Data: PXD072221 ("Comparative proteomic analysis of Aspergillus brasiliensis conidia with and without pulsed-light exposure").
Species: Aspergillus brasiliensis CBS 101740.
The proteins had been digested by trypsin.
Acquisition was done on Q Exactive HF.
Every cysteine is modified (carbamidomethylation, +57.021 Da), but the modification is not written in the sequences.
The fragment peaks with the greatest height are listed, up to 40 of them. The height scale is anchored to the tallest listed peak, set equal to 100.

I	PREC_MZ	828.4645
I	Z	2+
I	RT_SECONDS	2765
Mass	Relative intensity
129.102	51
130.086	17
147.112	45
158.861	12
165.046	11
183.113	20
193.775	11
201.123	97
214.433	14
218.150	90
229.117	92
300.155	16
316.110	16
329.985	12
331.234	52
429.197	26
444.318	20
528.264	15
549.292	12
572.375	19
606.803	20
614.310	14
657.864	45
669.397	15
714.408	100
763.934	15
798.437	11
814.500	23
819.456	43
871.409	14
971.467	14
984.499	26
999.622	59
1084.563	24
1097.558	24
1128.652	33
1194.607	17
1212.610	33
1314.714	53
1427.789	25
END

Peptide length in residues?
Length: 15 residues.

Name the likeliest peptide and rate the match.
EVLGEEGKEIQIIAK
Certainty: near certain
Other candidates: -

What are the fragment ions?
147.112: y1 | 218.150: y2 | 331.234: y3 | 444.318: y4 | 572.375: y5 | 814.500: y7 | 999.622: y9 | 1128.652: y10 | 1314.714: y12 | 657.864: y12^2 | 1427.789: y13 | 714.408: y13^2 | 763.934: y14^2 | 229.117: b2 | 528.264: b5 | 971.467: b9 | 1084.563: b10 | 1212.610: b11 | 606.803: b11^2 | 129.102: y1-18 | 130.086: y1-17 | 1194.607: b11-18 | 201.123: a2 | 819.456: precursor-18^2 | 300.155: internal-LGE | 316.110: internal-GEE | 429.197: internal-LGEE

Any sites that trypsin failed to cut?
No cut occurred after K8, so the count is 1.